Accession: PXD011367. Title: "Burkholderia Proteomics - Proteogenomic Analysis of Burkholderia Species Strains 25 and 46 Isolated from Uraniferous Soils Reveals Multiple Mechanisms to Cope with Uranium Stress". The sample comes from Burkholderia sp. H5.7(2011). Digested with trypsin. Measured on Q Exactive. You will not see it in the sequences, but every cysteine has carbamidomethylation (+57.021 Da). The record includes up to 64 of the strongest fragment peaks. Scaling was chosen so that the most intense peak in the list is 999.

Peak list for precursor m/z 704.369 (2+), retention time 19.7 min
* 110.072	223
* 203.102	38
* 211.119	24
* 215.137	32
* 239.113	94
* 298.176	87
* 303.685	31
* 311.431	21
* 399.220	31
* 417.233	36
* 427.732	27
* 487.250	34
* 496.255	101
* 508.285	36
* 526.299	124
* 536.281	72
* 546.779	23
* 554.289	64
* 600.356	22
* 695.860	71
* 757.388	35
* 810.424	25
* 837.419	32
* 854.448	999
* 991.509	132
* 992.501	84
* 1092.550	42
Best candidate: TTITHPATTTHAR
Certainty: very likely
Modified residues: none; Backbone bonds with an ion: 5 of 12; Precursor neutral mass: 1406.723 Da; Residues the ladder does not order: A7-R13
Peak labels: 757.388 is y7 | 854.448 is y8 | 427.732 is y8++ | 991.509 is y9 | 496.255 is y9++ | 1092.550 is y10 | 546.779 is y10++ | 203.102 is b2 | 417.233 is b4 | 554.289 is b5 | 837.419 is y8-NH3 | 487.250 is y9-H2O++ | 298.176 is b3-H2O | 399.220 is b4-H2O | 536.281 is b5-H2O | 526.299 is a5 | 695.860 is p-NH3++ | 211.119 is internal TH-CO | 215.137 is internal TI | 239.113 is internal TH | 110.072 is imm. H